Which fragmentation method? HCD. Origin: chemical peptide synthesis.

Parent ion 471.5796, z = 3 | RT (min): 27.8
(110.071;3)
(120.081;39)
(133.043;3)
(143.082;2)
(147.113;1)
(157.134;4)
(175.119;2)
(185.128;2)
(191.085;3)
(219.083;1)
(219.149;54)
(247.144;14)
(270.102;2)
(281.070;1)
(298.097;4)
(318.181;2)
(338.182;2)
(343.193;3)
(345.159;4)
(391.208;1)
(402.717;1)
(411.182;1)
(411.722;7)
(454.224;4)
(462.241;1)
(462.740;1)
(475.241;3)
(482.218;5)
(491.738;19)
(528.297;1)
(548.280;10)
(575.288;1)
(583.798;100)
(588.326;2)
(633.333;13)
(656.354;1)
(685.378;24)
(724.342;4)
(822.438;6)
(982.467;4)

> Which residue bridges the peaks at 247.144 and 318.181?
Delta = 71.037; match: alanine (A) (residue mass 71.037).

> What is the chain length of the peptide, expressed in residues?
11 residues in total.

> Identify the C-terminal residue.
Residue: arginine (R).

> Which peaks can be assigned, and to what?
175.12 (y1); 338.18 (y2); 475.24 (y3); 588.33 (y4); 685.38 (y5); 343.19 (y5++); 822.44 (y6); 411.72 (y6++); 982.47 (y7); 491.74 (y7++); 548.28 (y8++); 583.80 (y9++); 633.33 (y10++); 247.14 (b2); 318.18 (b3); 575.29 (y9-NH3++); 219.15 (a2); 157.13 (int AI-CO); 185.13 (int AI); 270.10 (int C(+57.02)H-CO); 298.10 (int C(+57.02)H); 345.16 (int AIC(+57.02)); 411.18 (int IC(+57.02)H); 482.22 (int AIC(+57.02)H); 110.07 (imm. H); 120.08 (imm. F); 133.04 (imm. C(cam))

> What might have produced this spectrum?
FVAIC(+57.02)HPLHYR (almost certain)